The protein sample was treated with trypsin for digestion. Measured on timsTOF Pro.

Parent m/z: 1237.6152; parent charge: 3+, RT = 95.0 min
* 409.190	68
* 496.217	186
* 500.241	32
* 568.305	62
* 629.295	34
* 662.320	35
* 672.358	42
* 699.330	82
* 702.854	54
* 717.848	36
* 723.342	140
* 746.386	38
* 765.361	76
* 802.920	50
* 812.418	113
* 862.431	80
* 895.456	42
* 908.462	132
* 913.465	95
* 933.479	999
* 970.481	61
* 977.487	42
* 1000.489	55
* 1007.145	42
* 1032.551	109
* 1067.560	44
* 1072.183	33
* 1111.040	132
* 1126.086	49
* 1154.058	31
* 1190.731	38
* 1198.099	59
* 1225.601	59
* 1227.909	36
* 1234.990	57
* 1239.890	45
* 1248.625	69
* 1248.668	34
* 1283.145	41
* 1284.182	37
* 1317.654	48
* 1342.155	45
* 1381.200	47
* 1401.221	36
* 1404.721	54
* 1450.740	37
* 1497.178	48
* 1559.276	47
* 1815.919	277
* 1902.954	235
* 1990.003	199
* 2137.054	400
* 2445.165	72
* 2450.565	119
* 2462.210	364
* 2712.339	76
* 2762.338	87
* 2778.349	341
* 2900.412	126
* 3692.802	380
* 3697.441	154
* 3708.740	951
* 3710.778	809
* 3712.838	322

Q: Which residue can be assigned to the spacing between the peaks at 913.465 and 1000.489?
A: The gap is 87.024, which matches serine (S), residue mass 87.032.

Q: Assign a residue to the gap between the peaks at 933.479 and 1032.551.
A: The separation is 99.072, consistent with valine (V) at residue mass 99.068.

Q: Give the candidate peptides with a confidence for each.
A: QELQEALTSM[+15.9949]GLGSLFSSPNLSGVSEVPLQVSSM[+15.9949]R 99%

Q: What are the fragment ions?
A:
409.190 y3 +SM[+15.9949]R
496.217 y4 +S
723.342 y6 +QV
933.479 y8 +PL
1032.551 y9 +V
1248.625 y11 +SE
1404.721 y13 +GV
702.854 y13^2+
746.386 y14^2+ +S
802.920 y15^2+ +L
1815.919 y17 +PN
908.462 y17^2+
1902.954 y18 +S
1990.003 y19 +S
2137.054 y20 +F
699.330 b6
812.418 b7 +L
913.465 b8 +T
1000.489 b9 +S
1317.654 b12 +M[+15.9949]GL
2778.349 b27
895.456 b8-H2O
2445.165 b24-H2O
568.305 PNLSGV internal